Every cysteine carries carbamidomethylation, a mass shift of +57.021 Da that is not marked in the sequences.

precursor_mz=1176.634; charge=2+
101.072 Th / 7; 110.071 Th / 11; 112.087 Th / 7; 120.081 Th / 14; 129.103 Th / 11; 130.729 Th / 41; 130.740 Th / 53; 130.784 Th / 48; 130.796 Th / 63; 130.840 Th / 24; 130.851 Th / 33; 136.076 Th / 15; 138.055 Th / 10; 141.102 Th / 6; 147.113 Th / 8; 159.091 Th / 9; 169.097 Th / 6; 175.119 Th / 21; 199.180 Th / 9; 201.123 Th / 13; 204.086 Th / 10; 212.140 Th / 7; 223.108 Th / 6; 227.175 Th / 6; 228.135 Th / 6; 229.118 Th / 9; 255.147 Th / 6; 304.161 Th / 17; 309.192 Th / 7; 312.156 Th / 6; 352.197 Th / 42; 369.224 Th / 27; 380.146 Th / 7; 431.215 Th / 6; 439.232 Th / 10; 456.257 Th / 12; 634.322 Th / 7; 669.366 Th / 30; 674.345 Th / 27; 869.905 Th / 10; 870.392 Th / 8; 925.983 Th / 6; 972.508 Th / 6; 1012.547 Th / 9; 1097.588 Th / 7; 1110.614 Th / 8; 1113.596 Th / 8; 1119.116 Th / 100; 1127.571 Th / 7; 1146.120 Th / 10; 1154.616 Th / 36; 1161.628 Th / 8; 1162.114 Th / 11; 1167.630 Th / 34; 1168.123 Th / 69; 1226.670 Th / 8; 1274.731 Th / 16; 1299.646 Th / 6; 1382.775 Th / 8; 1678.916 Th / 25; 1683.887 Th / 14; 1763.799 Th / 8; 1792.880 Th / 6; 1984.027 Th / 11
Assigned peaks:
m/z 175.119: y(1) +R
m/z 369.224: y(3) +PP
m/z 456.257: y(4) +S
m/z 669.366: y(6) +NV
m/z 1012.547: y(9) +TLE
m/z 1113.596: y(10) +T
m/z 1226.670: y(11) +I
m/z 1382.775: y(13) +GV
m/z 1678.916: y(16) +PAQ
m/z 1119.116: y(21)^2
m/z 431.215: b(4)
m/z 674.345: b(6) +SR
m/z 1683.887: b(16)
m/z 1984.027: b(19) +NVS
m/z 255.147: y(2)-NH3
m/z 352.197: y(3)-NH3
m/z 439.232: y(4)-NH3
m/z 1110.614: y(21)-NH3^2
m/z 312.156: b(3)-H2O
m/z 1167.630: precursor-H2O^2
m/z 1168.123: precursor-NH3^2
m/z 141.102: int PA-CO
m/z 169.097: int PA
m/z 101.072: imm Q
m/z 112.087: imm R-NH3
Proposed peptide: DTLTSRPAQGVITTLENVSPPR, probability 99%
Chemical formula: C100H170N30O35
Calculated mass: 2351.2445 Da
Bond coverage: 11 of 21
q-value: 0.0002
Protein: Fibronectin (Fn1, P11276)
Protein positions: 1887-1908
Taxon: Mus musculus
Measured neutral mass: 2351.253 Da
Residues the ladder does not order: T2-T4, S5-R6, P7-Q9, G10-V11, T14-E16, N17-V18

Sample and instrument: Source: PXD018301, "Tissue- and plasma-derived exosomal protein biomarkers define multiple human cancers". Species listed for the study: Homo sapiens and Mus musculus. Sample details: strain: 4T1 (breast cancer cell line); material: exosomes from cell culture supernatant; extract: sequential ultracentrifugation, tryptic digest. Proteins were proteolysed with trypsin. How were the ions fragmented? By HCD.